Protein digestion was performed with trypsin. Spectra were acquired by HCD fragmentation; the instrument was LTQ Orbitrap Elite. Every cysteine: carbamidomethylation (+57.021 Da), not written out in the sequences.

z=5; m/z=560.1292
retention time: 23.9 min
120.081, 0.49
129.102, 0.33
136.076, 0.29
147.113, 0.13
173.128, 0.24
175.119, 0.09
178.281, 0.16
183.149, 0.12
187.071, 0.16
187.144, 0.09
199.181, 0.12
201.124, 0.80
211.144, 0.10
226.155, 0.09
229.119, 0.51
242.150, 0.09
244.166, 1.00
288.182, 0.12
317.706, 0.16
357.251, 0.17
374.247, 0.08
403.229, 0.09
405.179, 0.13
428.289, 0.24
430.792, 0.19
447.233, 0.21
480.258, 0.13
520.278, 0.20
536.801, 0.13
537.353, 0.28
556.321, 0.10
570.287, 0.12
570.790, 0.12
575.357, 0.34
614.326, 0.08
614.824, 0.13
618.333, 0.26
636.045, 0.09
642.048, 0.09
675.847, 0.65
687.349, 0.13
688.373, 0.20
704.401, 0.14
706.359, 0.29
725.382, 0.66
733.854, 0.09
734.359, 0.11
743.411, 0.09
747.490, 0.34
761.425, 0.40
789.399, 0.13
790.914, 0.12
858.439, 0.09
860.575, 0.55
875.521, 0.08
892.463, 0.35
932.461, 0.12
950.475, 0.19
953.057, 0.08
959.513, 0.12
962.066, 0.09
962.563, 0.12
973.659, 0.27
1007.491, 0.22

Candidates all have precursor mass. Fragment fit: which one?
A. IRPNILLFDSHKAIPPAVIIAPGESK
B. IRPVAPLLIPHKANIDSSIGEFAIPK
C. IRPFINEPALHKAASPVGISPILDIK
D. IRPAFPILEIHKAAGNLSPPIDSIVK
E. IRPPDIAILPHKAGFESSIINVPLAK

(B)

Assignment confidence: 98%
Labelled peaks: 120.081 imm F; 129.102 y1-H2O; 147.113 y1; 175.119 b3-H2O²⁺; 226.155 y2-H2O; 244.166 y2; 288.182 y5²⁺; 317.706 b6²⁺; 357.251 y3; 374.247 b7²⁺; 405.179 int GEFA; 428.289 y4; 430.792 b8²⁺; 537.353 b5; 575.357 y5; 687.349 y13-NH3²⁺; 704.401 y6; 743.411 y7-H2O; 747.490 b7; 761.425 y7; 860.575 b8; 953.057 b18-H2O²⁺; 962.066 b18²⁺; 962.563 b18²⁺ isotope; 973.659 b9